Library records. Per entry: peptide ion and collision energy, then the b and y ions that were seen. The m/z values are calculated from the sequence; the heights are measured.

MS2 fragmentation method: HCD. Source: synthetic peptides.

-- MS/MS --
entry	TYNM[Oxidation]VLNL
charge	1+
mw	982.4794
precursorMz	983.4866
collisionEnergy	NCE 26
M/Z,Int.,ion
265.12,7,b2
379.16,24,b3
526.20,98,b4
605.33,10,y5
625.27,100,b5
719.38,16,y6
738.35,53,b6
852.39,31,b7

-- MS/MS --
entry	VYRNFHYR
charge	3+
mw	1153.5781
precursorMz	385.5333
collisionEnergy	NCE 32
M/Z,Int.,ion
175.12,23,y1
238.12,10,y3(2+)
311.66,1,y4(2+)
338.18,39,y2
368.68,2,y5(2+)
419.24,6,b3
446.73,14,y6(2+)
475.24,22,y3
528.26,100,y7(2+)
533.28,12,b4
622.31,6,y4
680.35,5,b5
736.35,15,y5

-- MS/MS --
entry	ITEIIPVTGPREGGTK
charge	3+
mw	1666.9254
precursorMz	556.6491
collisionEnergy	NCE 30
M/Z,Int.,ion
147.11,1,y1
215.14,15,b2
344.18,18,b3
451.74,4,y9(2+)
457.27,5,b4
501.27,2,y10(2+)
549.80,100,y11(2+)
606.34,29,y12(2+)
662.88,12,y13(2+)
727.40,20,y14(2+)
744.40,2,y7
777.93,14,y15(2+)
801.42,4,y8
902.47,9,y9
1001.54,3,y10
1098.59,36,y11
1211.67,1,y12

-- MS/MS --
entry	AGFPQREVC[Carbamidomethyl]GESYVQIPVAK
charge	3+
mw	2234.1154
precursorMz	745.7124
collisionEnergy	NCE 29
M/Z,Int.,ion
129.07,4,b2
147.11,12,y1
218.15,13,y2
276.13,8,b3
317.22,4,y3
377.74,5,y7(2+)
393.70,3,b7(2+)
414.27,100,y4
443.23,3,b8(2+)
523.25,4,b9(2+)
527.36,22,y5
551.76,2,b10(2+)
616.28,7,b11(2+)
655.41,35,y6
659.80,4,b12(2+)
754.48,44,y7
786.39,9,b7
790.86,3,b14(2+)
854.89,3,b15(2+)
867.95,3,y15(2+)
885.46,23,b8
917.55,18,y8
931.98,3,y16(2+)
980.50,48,y17(2+)
1004.58,23,y9
1045.49,9,b9
1102.51,6,b10
1133.62,3,y10
1190.64,11,y11
1231.55,11,b11
1318.58,5,b12
1350.67,4,y12
1481.65,3,b13

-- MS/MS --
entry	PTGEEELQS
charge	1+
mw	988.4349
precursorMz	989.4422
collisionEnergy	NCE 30
M/Z,Int.,ion
199.11,18,b2
234.11,11,y2
256.13,14,b3
385.17,74,b4
514.21,62,b5
643.26,100,b6
756.34,65,b7
884.40,36,b8

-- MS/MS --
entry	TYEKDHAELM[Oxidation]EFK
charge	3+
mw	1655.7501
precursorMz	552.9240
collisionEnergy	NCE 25
M/Z,Int.,ion
147.11,2,y1
265.12,18,b2
294.18,19,y2
387.67,8,b6(2+)
394.16,4,b3
423.19,8,b7(2+)
442.22,4,y7(2+)
487.71,8,b8(2+)
510.74,5,y8(2+)
544.26,5,b9(2+)
568.26,5,y9(2+)
570.26,4,y4
617.77,5,b10(2+)
632.31,13,y10(2+)
637.28,1,b5
682.30,21,b11(2+)
683.34,8,y5
696.83,100,y11(2+)
755.83,6,b12(2+)
774.34,4,b6
778.36,20,y12(2+)
812.39,11,y6
883.42,9,y7

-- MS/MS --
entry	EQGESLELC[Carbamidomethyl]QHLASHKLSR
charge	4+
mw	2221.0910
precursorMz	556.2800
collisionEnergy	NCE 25
M/Z,Int.,ion
258.11,7,b2
364.21,1,y6(2+)
375.24,3,y3
399.73,2,y7(2+)
446.23,7,y11(3+)
456.27,1,y8(2+)
483.93,20,y12(3+)
503.33,2,y4
524.80,5,y9(2+)
526.94,35,y13(3+)
564.64,40,y14(3+)
588.83,4,y10(2+)
593.65,100,y15(3+)
636.66,10,y16(3+)
655.67,81,y17(3+)
668.85,15,y11(2+)
725.39,19,y12(2+)
727.42,1,y6
748.35,2,b13(2+)
789.91,27,y13(2+)
846.45,5,y14(2+)
889.97,11,y15(2+)